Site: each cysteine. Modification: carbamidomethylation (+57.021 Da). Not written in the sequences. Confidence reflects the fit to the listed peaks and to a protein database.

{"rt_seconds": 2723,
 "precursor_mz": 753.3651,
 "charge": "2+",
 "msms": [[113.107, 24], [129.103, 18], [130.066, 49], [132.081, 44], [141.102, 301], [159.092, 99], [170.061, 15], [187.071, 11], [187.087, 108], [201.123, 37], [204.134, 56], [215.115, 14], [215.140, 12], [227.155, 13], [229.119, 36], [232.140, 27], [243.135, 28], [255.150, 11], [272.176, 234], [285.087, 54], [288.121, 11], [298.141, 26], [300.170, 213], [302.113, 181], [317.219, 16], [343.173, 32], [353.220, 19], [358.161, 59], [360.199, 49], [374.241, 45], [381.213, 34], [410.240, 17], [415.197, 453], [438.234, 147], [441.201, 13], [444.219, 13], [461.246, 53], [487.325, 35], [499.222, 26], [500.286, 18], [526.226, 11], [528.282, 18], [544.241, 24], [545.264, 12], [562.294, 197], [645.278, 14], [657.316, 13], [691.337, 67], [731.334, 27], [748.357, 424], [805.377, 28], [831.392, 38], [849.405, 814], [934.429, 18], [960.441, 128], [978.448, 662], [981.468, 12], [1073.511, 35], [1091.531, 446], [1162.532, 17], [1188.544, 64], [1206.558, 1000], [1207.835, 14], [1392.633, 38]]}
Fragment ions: no assignments
Peptide: not identified
Measured neutral mass: 1504.716 Da

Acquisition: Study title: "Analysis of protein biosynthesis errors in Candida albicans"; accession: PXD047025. Derived from Candida albicans. Sample conditions: strain: T0; genotype: wild type; material: cells; medium: YPD; time: exponential phase (OD 1.0-1.5). Proteins were cut into peptides with trypsin. Mass spectrometer: Q Exactive.